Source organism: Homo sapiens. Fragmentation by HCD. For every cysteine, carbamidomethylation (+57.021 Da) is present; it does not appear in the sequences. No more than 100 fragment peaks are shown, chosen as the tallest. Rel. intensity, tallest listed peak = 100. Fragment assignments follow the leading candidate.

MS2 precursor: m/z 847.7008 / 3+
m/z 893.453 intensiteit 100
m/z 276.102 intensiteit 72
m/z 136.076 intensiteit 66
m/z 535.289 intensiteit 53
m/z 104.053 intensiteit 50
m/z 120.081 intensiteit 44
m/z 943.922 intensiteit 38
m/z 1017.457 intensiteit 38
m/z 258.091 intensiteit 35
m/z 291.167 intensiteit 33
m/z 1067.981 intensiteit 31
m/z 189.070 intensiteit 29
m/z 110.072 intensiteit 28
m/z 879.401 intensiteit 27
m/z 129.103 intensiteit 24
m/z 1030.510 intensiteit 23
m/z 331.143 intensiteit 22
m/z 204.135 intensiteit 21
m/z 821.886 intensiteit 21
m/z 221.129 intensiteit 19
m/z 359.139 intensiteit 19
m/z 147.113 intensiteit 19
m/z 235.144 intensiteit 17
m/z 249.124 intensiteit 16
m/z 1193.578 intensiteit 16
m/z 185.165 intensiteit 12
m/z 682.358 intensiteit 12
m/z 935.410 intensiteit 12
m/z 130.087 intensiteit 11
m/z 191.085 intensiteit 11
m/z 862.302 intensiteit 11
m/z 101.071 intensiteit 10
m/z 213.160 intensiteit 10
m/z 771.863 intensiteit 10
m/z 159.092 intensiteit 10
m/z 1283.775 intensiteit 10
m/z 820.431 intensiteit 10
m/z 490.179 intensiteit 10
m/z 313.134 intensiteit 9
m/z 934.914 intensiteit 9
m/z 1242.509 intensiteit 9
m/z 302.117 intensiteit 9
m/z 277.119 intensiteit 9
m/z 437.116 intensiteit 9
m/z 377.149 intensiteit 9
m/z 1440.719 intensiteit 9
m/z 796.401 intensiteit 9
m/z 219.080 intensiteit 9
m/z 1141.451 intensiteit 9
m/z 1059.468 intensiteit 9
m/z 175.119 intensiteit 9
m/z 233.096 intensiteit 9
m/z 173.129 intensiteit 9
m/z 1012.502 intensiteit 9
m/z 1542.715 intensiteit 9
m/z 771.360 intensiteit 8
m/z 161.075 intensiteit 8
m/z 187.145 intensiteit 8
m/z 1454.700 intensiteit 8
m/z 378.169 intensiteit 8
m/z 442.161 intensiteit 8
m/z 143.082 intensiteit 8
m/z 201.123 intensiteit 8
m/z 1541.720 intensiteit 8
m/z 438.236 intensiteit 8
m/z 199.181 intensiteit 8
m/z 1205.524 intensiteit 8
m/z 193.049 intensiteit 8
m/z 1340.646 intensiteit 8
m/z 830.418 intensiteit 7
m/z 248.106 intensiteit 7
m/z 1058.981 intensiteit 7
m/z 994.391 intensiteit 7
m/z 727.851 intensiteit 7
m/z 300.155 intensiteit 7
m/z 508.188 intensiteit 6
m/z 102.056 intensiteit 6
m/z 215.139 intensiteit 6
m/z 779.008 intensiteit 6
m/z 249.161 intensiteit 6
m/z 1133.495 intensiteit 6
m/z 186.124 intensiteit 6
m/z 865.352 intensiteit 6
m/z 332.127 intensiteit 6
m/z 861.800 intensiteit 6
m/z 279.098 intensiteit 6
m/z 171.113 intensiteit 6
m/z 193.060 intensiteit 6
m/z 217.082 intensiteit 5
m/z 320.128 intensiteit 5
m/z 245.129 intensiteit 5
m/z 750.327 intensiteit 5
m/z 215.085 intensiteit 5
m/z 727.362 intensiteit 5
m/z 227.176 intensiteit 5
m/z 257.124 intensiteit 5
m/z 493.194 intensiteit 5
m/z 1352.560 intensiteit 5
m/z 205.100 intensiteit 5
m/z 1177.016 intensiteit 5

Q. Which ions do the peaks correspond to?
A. Imm-E at 102.056, Imm-M at 104.053, Imm-H at 110.072, Imm-F at 120.081, y1-H2O at 129.103, y1-NH3 at 130.087, Imm-Y at 136.076, y1 at 147.113, a2 at 161.075, y2-H2O at 186.124, b2 at 189.070, internal SM-CO at 191.085, y2 at 204.135, internal MT-CO at 205.100, internal MT-H2O at 215.085, internal DT at 217.082, internal SM at 219.080, internal TF-CO at 221.129, internal MT at 233.096, internal FP at 245.129, a3 at 248.106, internal TF at 249.124, b3-H2O at 258.091, b3 at 276.102, internal FE at 277.119, y3 at 291.167, internal SMT-H2O at 302.117, internal SMT at 320.128, internal GSMT at 377.149, internal TFE at 378.169, y4 at 438.236, b5-H2O at 490.179, internal TFED at 493.194, b5 at 508.188, y5 at 535.289, y6 at 682.358, y12²⁺ at 727.851, y13²⁺ at 771.360, y13²⁺ M+1 at 771.863, y7 at 796.401, y14²⁺ at 821.886, y15²⁺ at 879.401, y8 at 893.453, y16-H2O²⁺ at 934.914, y16-NH3²⁺ at 935.410, y16²⁺ at 943.922, y9-H2O at 1012.502, y17²⁺ at 1017.457, y9 at 1030.510, y18-H2O²⁺ at 1058.981, y18-NH3²⁺ at 1059.468, y18²⁺ at 1067.981, y19²⁺ at 1133.495, y20²⁺ at 1177.016, y10 at 1193.578, y21²⁺ at 1205.524, y11 at 1340.646, y12 at 1454.700, y13 at 1541.720, y13 M+1 at 1542.715

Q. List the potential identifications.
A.
1. MGSMTFEDTSNFYHPNFPFSGK - 99%